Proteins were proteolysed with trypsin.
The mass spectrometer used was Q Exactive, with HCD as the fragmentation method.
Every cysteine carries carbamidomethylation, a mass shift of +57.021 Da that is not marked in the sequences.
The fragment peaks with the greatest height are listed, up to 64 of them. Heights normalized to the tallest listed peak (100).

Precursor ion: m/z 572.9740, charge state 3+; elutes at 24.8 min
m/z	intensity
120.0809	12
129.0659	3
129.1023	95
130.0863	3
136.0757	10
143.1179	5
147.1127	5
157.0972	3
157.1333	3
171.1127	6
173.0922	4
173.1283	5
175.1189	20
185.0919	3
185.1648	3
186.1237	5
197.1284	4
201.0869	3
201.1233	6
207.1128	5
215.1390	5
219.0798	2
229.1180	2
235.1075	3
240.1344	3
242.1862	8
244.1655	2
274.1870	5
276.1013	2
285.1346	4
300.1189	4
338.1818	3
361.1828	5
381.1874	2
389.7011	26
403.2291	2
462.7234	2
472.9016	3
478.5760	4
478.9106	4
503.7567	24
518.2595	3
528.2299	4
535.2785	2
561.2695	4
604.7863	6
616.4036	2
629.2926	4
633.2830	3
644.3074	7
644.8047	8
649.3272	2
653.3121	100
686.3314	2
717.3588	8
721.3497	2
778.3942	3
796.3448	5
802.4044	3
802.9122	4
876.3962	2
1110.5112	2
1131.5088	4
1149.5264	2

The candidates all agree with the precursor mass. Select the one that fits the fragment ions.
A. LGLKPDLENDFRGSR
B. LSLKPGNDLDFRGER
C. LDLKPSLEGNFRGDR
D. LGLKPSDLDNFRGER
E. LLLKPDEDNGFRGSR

Option D, LGLKPSDLDNFRGER. Counting the matched b and y ions gives 6 for A, 5 for B, 3 for C, 10 for D and 2 for E.

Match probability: 99%
Fragment assignments: 175.1189 = y1+; 361.1828 = y3+; 778.3942 = y6+; 389.7011 = y6++; 503.7567 = y8++; 561.2695 = y9++; 604.7863 = y10++; 653.3121 = y11++; 717.3588 = y12++; 478.5760 = y12+++; 535.2785 = y14+++; 171.1127 = b2+; 381.1874 = y6-NH3++; 876.3962 = y7-NH3+; 644.3074 = y11-H2O++; 644.8047 = y11-NH3++; 143.1179 = a2+; 157.0972 = internal-PS-CO; 185.0919 = internal-PS; 201.1233 = internal-DL-CO; 229.1180 = internal-DL; 242.1862 = internal-LK; 300.1189 = internal-PSD; 528.2299 = internal-PSDLD; 120.0809 = immonium F; 478.9106 = y12+++ iso1
Another precursor seems to contribute: GAM[+15.9949]ALFGEKYDDEVR/3 at m/z 572.94, with 129.0659 = b2+; 274.1870 = y2+; 276.1013 = b3+; 403.2291 = y3+; 518.2595 = y4+; 633.2830 = y5+; 796.3448 = y6+; 1110.5112 = y9+